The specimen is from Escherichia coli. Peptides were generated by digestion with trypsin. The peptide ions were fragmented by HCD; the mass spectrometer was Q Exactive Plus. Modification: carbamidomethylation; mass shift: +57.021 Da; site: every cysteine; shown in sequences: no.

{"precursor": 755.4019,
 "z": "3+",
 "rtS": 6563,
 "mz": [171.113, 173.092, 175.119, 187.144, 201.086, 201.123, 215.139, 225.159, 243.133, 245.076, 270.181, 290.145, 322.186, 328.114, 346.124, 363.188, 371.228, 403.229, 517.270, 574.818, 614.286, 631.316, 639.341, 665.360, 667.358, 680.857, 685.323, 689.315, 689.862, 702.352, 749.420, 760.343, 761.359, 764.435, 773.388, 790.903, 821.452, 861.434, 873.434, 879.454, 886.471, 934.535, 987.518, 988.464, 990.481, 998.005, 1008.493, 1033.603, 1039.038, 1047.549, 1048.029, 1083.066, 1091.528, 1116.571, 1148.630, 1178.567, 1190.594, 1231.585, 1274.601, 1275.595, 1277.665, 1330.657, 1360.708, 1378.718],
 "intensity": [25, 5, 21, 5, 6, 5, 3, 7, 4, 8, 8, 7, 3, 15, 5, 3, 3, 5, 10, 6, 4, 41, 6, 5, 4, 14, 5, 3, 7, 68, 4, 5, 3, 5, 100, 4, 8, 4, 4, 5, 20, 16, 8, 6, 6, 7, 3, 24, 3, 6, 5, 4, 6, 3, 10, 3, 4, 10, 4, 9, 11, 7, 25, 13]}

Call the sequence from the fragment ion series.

The precursor ion (m/z 755.4019, charge 3+) has a neutral mass of 2263.184 Da.

y fragments, read from the C-terminus, starting with one water and one proton (19.018):
y1 175.119: +156.101 = R
y2 290.145: +115.026 = D
y3 403.229: +113.084 = L/I
y4 517.270: +114.041 = N
y5 631.316: +114.046 = N
y6 702.352: +71.036 = A
y7 773.388: +71.036 = A
y8 886.471: +113.083 = L/I
y9 987.518: +101.047 = T
y10 1116.571: +129.053 = E
y11 1231.585: +115.014 = D
y12 1330.657: +99.072 = V
Remaining mass between the last y ion and MH+: 933.53 = a stretch that the mass alone does not identify

The b ions, taken from the N-terminus, build up from a proton (1.007):
b2 171.113: +170.106 = a gap, perhaps A + V, or G + L/I
b3 270.181: +99.068 = V
b4 371.228: +101.047 = T
b(n) 821.452: +450.224 = a stretch that the mass alone does not identify
b(n) 934.535: +113.083 = L/I
b(n) 1033.603: +99.068 = V
b(n) 1148.630: +115.027 = D
b(n) 1277.665: +129.035 = E
b(n) 1378.718: +101.053 = T

These singly charged ions give only part of the sequence: <170.106>VT<450.224>LVDETLAANNLDR. L is written for L/I.

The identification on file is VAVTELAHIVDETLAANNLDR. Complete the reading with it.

The gap of 170.106 is VA, calculated 170.106.
The gap of 450.224 is ELAH, calculated 450.223.
The peptide's calculated mass is 2263.181 Da.

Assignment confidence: confident
Marked peaks: 773.388 [y_7]; 702.352 [y_6]; 631.316 [y_5]; 171.113 [b_2]; 1360.708 [b_13-H2O]; 1033.603 [b_10]; 175.119 [y_1]; 886.471 [y_8]; 934.535 [b_9]; 328.114 [int(DET-H2O)]; 680.857 [b_13-H2O^2]; 1378.718 [b_13]; 1277.665 [b_12]; 1231.585 [y_11]; 517.270 [y_4]; 1148.630 [b_11]; 245.076 [int(DE)]; 821.452 [b_8]; 987.518 [y_9]; 270.181 [b_3]; 1330.657 [y_12]; 290.145 [y_2]; 689.862 [b_13^2]; 998.005 [y_18^2]; 1047.549 [y_19^2]; 574.818 [b_11^2]; 639.341 [b_12^2]; 346.124 [int(DET)]; 685.323 [y_6-NH3]; 403.229 [y_3]; 201.123 [int(VT)]; 187.144 [int(TL-CO)]; 1083.066 [y_20^2]; 614.286 [y_5-NH3]; 243.133 [int(EL)]; 790.903 [y_14^2]; 1039.038 [y_19-NH3^2]; 215.139 [int(TL)]; 371.228 [b_4]; 1116.571 [y_10]; 322.186 [int(LAH)]